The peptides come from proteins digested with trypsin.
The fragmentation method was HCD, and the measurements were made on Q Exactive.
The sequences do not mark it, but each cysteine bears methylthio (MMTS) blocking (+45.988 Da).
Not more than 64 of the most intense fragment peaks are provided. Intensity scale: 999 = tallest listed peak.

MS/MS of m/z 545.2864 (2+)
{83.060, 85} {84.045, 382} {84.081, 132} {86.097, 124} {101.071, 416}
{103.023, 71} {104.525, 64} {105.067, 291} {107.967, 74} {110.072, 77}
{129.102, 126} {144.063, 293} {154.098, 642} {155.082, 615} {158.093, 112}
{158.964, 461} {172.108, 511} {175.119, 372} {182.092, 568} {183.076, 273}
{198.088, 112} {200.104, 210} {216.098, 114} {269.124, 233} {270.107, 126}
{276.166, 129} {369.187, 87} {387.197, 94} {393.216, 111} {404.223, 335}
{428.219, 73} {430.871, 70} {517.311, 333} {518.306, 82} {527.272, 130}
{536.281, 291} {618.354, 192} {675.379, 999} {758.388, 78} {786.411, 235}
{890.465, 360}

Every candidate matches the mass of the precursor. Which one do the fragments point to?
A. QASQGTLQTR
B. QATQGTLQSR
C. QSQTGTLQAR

A (QASQGTLQTR). Matched b and y ions per candidate: 8 for A, 3 for B and 2 for C.

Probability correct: 99%
Assigned peaks: imm Q-NH3 (84.045) | imm L/I (86.097) | a1 (101.071) | y1-NH3 (158.093) | a2 (172.108) | y1 (175.119) | b2-H2O (182.092) | b2-NH3 (183.076) | internal SQ-H2O (198.088) | b2 (200.104) | internal SQ (216.098) | b3-H2O (269.124) | b3-NH3 (270.107) | y2 (276.166) | y3-NH3 (387.197) | y7-H2O²⁺ (393.216) | y3 (404.223) | y4 (517.311) | p-H2O²⁺ (536.281) | y5 (618.354) | y6 (675.379) | y7-NH3 (786.411) | y8 (890.465)